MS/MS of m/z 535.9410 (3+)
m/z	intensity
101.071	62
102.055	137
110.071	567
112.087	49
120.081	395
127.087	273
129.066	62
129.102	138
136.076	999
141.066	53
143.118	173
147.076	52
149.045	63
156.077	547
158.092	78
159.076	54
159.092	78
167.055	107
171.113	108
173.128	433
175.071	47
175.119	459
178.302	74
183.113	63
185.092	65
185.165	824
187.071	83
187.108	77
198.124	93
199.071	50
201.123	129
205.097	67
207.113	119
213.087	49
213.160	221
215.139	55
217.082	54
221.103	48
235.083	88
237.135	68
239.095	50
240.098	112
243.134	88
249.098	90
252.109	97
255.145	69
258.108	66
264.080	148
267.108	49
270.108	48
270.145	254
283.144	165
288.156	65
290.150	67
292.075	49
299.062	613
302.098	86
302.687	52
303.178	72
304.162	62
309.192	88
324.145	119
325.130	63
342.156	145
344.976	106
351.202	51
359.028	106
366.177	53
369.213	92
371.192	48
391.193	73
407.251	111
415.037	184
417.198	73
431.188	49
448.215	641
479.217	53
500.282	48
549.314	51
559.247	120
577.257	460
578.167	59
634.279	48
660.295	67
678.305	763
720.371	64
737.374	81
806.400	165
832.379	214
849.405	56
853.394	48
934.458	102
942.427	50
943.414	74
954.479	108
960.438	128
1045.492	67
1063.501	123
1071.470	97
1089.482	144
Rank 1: no reliable match
Precursor neutral mass: 1604.801 Da

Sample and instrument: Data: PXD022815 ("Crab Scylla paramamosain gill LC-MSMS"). Organism of origin: Scylla paramamosain. Gill proteins extracted with 8 M urea and sonication, cleaned up, separated by SDS-PAGE in five fractions, in-gel trypsin digestion, fractions pooled; C18 nanoLC with 194 min gradient on Orbitrap Fusion Lumos, DDA HCD; MaxQuant LFQ. The proteins underwent trypsin digestion. Acquisition: HCD on Orbitrap Fusion Lumos.